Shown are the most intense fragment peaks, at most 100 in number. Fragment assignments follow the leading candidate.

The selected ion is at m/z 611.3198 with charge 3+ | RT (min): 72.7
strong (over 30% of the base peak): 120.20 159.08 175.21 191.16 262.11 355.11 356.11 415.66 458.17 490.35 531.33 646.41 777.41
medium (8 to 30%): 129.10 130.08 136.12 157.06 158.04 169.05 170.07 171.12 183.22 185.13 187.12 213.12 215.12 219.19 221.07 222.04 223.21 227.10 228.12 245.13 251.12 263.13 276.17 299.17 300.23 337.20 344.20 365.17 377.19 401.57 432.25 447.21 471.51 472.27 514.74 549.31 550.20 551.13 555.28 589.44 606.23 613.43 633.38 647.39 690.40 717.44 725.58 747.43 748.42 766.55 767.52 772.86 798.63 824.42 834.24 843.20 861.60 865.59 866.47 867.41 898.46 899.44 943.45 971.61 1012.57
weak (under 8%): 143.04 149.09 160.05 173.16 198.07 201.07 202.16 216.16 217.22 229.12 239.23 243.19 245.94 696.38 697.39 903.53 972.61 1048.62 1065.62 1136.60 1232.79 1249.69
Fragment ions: 120.20 [imm. F], 157.06 [y1-H2O], 175.21 [y1], 191.16 [a2], 201.07 [b2-H2O], 219.19 [b2], 245.13 [y2-NH3], 262.11 [y2], 276.17 [b3], 377.19 [y3], 472.27 [y4-H2O], 490.35 [y4], 589.44 [y5], 646.41 [y6], 647.39 [y6 M+1], 696.38 [b7], 747.43 [y7], 748.42 [y7 M+1], 767.52 [b8], 824.42 [b9], 843.20 [y17++], 861.60 [y8], 971.61 [b10], 972.61 [b10 M+1], 1048.62 [y10-NH3], 1065.62 [y10], 1136.60 [y11], 1249.69 [y12]
Peptide call: FAGGLHLAGFNTGVIDSR
Confidence in the match: confident, 99%
Modifications: none
Molecular formula: C82H126N24O24
Calculated mass: 1830.9377 Da
Backbone bonds with an ion: 15 of 17
From protein: CoA binding domain protein (MSMEI_0231, I7FVU5)
Location: 133-150
Order taken from the database: G4-H6

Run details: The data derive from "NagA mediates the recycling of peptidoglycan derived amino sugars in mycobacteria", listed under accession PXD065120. Sample organism: Mycolicibacterium smegmatis. Sample conditions: material: whole cells; medium: Middlebrook 7H9; time: mid-exponential phase (OD600 0.8); genotype: wild type. Protease: trypsin. MS instrument: Orbitrap Fusion. Fragment m/z values are accurate only to about 0.5.